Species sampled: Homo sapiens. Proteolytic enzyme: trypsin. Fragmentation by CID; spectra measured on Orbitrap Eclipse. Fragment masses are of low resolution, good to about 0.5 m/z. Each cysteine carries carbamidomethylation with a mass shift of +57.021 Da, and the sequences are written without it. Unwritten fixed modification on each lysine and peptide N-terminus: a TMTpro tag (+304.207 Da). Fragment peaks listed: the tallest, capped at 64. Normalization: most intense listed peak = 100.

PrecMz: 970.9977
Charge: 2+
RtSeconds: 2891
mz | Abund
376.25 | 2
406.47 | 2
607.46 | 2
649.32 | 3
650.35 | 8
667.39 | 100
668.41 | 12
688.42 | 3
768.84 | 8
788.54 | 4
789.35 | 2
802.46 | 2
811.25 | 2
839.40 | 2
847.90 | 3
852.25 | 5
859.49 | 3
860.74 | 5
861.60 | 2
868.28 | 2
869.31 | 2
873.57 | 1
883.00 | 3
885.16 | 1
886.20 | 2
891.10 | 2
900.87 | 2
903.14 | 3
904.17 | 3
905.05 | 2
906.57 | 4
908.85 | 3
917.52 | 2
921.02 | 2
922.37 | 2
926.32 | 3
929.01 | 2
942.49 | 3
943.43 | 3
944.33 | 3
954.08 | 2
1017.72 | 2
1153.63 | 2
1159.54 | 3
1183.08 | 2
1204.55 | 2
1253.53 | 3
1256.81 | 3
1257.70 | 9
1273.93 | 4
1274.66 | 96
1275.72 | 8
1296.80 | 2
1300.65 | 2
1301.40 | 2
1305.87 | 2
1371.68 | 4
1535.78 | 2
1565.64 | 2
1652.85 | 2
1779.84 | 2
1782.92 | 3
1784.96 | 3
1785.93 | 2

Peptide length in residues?
15 residues long.

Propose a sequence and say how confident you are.
- TGPQNGWNDPPALNR (confidence 99%)

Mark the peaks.
649.32 y6-H2O, 650.35 y6-NH3, 667.39 y6, 668.41 y6 M+1, 688.42 b4, 768.84 y14++, 802.46 b5, 859.49 b6, 1159.54 b8, 1253.53 y11, 1257.70 b9-NH3, 1274.66 b9, 1275.72 b9 M+1, 1371.68 b10, 1535.78 y14, 1652.85 b13